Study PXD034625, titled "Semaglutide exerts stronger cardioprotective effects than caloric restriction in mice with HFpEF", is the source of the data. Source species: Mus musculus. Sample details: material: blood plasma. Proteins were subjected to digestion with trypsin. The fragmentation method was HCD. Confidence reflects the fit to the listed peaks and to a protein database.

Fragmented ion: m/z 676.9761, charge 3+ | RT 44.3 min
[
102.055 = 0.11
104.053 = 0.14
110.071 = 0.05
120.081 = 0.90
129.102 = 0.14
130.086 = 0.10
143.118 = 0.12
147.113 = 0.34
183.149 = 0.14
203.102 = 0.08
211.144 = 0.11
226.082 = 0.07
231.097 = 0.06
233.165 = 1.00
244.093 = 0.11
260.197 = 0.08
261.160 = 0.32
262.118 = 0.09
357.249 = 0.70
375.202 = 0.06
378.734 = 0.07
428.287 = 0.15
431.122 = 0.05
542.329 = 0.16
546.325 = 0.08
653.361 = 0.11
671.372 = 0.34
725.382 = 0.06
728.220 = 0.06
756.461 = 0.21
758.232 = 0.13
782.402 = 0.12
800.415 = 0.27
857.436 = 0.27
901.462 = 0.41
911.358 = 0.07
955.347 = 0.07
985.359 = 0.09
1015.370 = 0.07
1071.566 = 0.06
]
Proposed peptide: IFNSGADLSGITEENAPLK, carrying an iron(III) ion in place of three protons (+52.911 Da) at an undetermined site
How sure: 90%
Source protein: Alpha-1-antitrypsin 1-5 (Serpina1e, Q00898); Protein positions: 329-347; Precursor neutral mass: 2027.906 Da
Annotation:
mz,ion
102.06,immonium E
120.08,immonium F
129.10,y1-H2O+
130.09,y1-NH3+
147.11,y1+
183.15,int. PL-CO
203.10,int. TE-CO
211.14,int. PL
226.08,int. EN-H2O
231.10,int. TE
233.17,a2+
244.09,int. EN
260.20,y2+
261.16,b2+
262.12,int. FN
357.25,y3+
375.20,b3+
428.29,y4+
542.33,y5+
653.36,y6-H2O+
671.37,y6+
758.23,b7+
782.40,y7-H2O+
800.42,y7+
901.46,y8+
1015.37,b10+
1071.57,y10+